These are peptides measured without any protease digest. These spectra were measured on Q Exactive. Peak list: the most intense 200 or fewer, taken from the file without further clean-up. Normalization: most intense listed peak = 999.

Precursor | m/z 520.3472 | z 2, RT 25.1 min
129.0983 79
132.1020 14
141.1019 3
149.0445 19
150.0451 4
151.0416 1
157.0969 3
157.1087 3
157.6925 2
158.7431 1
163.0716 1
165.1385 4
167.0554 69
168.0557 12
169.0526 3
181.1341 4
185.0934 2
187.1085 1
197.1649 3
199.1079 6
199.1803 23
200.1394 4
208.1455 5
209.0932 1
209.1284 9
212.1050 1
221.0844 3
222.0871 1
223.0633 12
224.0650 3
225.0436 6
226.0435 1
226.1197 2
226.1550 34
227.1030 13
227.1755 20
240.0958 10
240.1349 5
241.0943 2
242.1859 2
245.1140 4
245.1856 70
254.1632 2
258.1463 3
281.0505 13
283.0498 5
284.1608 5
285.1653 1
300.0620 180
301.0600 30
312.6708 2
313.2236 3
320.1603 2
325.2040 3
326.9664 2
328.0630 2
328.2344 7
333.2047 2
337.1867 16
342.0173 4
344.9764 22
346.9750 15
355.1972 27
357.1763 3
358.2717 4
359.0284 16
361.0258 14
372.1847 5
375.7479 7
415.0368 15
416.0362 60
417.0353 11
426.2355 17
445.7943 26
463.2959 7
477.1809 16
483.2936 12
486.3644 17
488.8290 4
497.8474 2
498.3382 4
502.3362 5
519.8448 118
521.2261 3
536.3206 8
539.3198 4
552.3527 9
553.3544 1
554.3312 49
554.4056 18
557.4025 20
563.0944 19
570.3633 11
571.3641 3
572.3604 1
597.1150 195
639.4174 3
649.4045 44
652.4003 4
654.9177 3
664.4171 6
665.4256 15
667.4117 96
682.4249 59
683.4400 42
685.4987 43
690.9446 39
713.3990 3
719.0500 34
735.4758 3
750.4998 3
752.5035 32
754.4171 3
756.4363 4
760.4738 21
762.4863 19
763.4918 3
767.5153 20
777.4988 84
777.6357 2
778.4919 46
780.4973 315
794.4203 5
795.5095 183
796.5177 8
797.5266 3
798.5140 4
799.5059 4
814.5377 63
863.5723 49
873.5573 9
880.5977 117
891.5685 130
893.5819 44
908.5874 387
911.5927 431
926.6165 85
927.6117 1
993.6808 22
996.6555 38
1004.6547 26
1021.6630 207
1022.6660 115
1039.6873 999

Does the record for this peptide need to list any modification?
Nope.

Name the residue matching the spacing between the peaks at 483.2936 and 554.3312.
For a gap of 71.0376, the match is alanine (A), with residue mass 71.0371.

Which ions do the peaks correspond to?
1039.6873 [prec]; 911.5927 [y8]; 908.5874 [b8]; 795.5095 [b7]; 891.5685 [b8-NH3]; 880.5977 [a8]; 667.4117 [int PEKAKL]; 777.4988 [b7-H2O]; 245.1856 [y2]; 814.5377 [y7]; 682.4249 [b6]; 554.3312 [b5]; 893.5819 [y8-H2O]; 685.4987 [y6]; 226.1550 [b2]; 355.1972 [b3]; 445.7943 [b8-H2O²⁺]; 767.5153 [a7]; 227.1755 [y2-H2O]; 557.4025 [y5]; 426.2355 [int PEKA]; 486.3644 [y4]; 337.1867 [b3-H2O]; 132.1020 [y1]; 483.2936 [b4]; 209.1284 [b2-NH3]; 796.5177 [b7+i]; 536.3206 [b5-H2O]; 328.2344 [int KAK]; 664.4171 [b6-H2O]; 208.1455 [b2-H2O]; 358.2717 [y3]; 313.2236 [int AKL]; 797.5266 [b7+2i]; 333.2047 [b6-NH3²⁺]

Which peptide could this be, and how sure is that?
{"KPEKAKLLL": "99%"}

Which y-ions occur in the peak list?
y1, y2, y3, y4, y5, y6, y7 and y8.

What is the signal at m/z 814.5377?
m/z: 814.5377 | Ion: y7 | Description: the last 7 residues (EKAKLLL), charge 1+